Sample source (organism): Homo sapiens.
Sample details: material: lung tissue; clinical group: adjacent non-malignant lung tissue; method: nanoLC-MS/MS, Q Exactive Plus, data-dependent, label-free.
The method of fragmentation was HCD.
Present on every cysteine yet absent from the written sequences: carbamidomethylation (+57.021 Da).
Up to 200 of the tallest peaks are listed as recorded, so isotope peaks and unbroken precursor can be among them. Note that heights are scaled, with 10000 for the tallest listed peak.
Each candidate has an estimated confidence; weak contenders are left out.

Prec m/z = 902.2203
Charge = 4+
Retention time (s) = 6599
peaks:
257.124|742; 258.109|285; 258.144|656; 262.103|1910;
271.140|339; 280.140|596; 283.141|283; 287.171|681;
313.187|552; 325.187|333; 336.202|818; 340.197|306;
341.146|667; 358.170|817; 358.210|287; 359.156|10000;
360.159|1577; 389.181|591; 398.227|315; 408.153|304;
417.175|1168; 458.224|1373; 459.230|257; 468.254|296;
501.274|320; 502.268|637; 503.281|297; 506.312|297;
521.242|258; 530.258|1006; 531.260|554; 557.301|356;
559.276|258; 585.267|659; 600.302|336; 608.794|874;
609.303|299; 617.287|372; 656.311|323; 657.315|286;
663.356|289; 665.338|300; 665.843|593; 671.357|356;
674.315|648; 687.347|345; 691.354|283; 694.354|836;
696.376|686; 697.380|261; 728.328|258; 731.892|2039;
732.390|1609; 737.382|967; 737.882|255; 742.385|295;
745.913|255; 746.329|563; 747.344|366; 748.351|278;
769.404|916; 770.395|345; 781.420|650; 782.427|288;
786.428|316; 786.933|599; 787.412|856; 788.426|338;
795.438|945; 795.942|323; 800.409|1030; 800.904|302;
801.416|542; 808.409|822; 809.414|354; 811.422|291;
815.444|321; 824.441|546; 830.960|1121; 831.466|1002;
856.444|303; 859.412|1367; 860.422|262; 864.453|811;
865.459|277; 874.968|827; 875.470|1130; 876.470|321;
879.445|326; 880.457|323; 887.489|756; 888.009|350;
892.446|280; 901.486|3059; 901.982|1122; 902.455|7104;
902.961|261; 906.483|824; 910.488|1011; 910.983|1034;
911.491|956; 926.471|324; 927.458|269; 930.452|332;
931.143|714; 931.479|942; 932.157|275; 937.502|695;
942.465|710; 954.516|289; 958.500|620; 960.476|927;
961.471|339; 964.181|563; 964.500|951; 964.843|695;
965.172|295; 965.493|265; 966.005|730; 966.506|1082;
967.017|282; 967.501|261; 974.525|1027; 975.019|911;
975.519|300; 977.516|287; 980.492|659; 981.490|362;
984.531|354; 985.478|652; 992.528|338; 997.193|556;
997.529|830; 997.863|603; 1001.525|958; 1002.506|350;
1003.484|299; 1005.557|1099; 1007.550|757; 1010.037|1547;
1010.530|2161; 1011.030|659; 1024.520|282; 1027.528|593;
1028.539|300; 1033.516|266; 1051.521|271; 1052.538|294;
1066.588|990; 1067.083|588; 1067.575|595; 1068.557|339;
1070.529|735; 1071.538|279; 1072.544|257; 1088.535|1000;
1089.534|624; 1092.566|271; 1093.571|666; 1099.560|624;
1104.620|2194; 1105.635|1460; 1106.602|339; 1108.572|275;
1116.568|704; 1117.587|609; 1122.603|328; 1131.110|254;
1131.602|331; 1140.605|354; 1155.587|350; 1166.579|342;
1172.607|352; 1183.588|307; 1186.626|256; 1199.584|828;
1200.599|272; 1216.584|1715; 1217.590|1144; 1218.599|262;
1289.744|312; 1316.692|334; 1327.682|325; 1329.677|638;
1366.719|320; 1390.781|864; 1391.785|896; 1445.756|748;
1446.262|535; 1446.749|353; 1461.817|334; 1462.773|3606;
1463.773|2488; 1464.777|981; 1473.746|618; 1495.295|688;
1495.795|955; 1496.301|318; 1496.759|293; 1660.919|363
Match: ASVPDGFLSELTQQLAQATGKPPQYIAVHVVPDQ with an M+1 precursor
Assignment confidence: fairly high
PTMs: none | Elemental formula: C162H254N42O51 | Theoretical neutral mass: 3603.8573 Da | Explained intensity: 44% | Protein: Macrophage migration inhibitory factor (MIF, P14174) | Position in protein: 13-46 | Neutral mass: 3604.852 Da (M+1 peak)
Peak annotations: 257.124 is internal QQ | 258.144 is b3 | 262.103 is y2 | 271.140 is internal AQA | 287.171 is internal TGK | 313.187 is internal QLA | 336.202 is internal VHV | 341.146 is y3-18 | 358.170 is internal TQQ | 358.210 is internal ATGK | 359.156 is y3 | 360.159 is y3 13C | 389.181 is internal PQY | 417.175 is internal PDGF | 458.224 is y4 | 459.230 is y4 13C | 502.268 is internal PQYI | 530.258 is internal PDGFL | 531.260 is internal PDGFL 13C | 557.301 is y5 | 656.311 is b7-18 | 657.315 is b7-18 13C | 674.315 is b7 | 694.354 is y6 | 731.892 is y13^2 | 732.390 is y13^2 13C | 786.933 is y14-18^2 | 787.412 is b8 | 815.444 is y15-18^2 | 824.441 is y15^2 | 864.453 is y8 | 865.459 is y8 13C | 874.968 is y16^2 | 875.470 is y16^2 13C | 910.488 is y17^2 | 910.983 is y17^2 13C | 911.491 is y17^2 13C2 | 966.005 is y18-17^2 | 966.506 is y18-17^2 13C | 974.525 is y18^2 | 975.019 is y18^2 13C | 975.519 is y18^2 13C2 | 985.478 is b10-18 | 1001.525 is y19-17^2 | 1003.484 is b10 | 1010.037 is y19^2 | 1010.530 is y19^2 13C | 1011.030 is y19^2 13C2 | 1066.588 is y20^2 | 1067.083 is y20^2 13C | 1116.568 is b11 | 1122.603 is y10-18 | 1140.605 is y10 | 1199.584 is b12-18 | 1445.756 is y13-17 | 1446.749 is y13-17 13C | 1462.773 is y13 | 1463.773 is y13 13C | 1464.777 is y13 13C2 | 1473.746 is b14